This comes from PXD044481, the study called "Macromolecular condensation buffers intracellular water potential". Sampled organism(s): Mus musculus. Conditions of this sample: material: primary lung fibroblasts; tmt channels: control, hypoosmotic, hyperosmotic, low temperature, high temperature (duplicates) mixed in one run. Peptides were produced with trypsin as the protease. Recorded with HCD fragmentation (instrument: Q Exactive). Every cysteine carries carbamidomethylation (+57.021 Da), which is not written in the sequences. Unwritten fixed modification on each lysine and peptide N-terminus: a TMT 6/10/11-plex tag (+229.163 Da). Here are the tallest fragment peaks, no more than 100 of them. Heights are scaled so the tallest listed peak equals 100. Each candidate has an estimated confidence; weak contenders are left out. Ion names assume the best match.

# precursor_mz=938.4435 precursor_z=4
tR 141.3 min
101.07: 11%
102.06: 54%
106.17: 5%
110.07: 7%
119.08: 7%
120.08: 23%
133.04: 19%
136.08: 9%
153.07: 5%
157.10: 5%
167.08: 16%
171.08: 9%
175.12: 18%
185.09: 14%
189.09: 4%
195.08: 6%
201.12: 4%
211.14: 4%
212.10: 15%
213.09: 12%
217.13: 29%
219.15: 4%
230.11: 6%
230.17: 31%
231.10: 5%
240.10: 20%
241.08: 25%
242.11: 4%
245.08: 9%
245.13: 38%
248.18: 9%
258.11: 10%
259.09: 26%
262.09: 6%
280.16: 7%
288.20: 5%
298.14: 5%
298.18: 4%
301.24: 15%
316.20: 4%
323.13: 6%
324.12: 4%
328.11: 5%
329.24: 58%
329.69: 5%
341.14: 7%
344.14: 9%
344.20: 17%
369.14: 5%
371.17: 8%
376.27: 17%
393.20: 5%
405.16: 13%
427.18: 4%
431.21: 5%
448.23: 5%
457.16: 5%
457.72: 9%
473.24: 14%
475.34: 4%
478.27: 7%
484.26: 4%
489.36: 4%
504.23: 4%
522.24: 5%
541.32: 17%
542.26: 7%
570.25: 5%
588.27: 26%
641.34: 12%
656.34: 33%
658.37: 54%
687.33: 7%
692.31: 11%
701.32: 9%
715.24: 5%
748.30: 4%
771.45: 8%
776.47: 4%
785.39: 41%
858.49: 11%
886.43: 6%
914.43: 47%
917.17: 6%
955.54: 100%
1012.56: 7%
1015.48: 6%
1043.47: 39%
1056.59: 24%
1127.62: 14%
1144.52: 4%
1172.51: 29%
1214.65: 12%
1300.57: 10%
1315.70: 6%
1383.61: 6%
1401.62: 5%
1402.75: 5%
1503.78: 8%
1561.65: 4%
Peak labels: y1 +R = 175.12, y2 +L = 288.20, y3 +C = 448.23, y5 +PL = 658.37, y5 2+ = 329.69, y6 +L = 771.45, y7 +S = 858.49, y8 +P = 955.54, y8 2+ = 478.27, y9 +T = 1056.59, y10 +A = 1127.62, y11 +S = 1214.65, y12 +T = 1315.70, y14 +TS = 1503.78, b1 +V = 329.24, b3 +PD = 541.32, b4 +D = 656.34, b5 +E = 785.39, b6 +E = 914.43, b7 +E = 1043.47, b8 +E = 1172.51, b9 +Q = 1300.57, b10 +T = 1401.62, b11 +C = 1561.65, y3-NH3 = 431.21, y5-NH3 = 641.34, b10-H2O = 1383.61, a1 = 301.24, a6 = 886.43, a7 = 1015.48, a8 = 1144.52, int PS-CO = 157.10, int PS-H2O = 167.08, int TS-H2O = 171.08, int PS = 185.09, int TS = 189.09, int VT = 201.12, int LP = 211.14, int QT-H2O = 212.10, int PD = 213.09, int PF-CO = 217.13, int QT = 230.11, int EE-CO = 231.10, int EQ-H2O = 240.10, int EE-H2O = 241.08, int DE = 245.08, int PF = 245.13, int EQ = 258.11, int EE = 259.09, int TC = 262.09, int PSL-H2O = 280.16, int PSL = 298.18, int PDD = 328.11, int VED = 344.14, int PFV = 344.20, int PLC = 371.17, int CPF = 405.16, int PDDE = 457.16, int PFVE = 473.24, int LPLC = 484.26, int CPFV = 504.23, int PFVED = 588.27, int PFVEDV = 687.33, int PDDEEE = 715.24, immonium Q = 101.07, immonium E = 102.06, immonium F = 120.08, immonium C(cam) = 133.04, cleaved tag = 230.17
Rank 1: VPDDEEEEQTCPFVEDVTSTSATPSLPLCLR
Assignment confidence: almost certain
PTMs: only the fixed ones
Calculated mass: 3749.7491 Da
Error: -1.1 ppm
Backbone bonds with an ion: 22 of 30
Order not shown by the fragments: P2-D3, P12-V17, T18-S19, P27-L28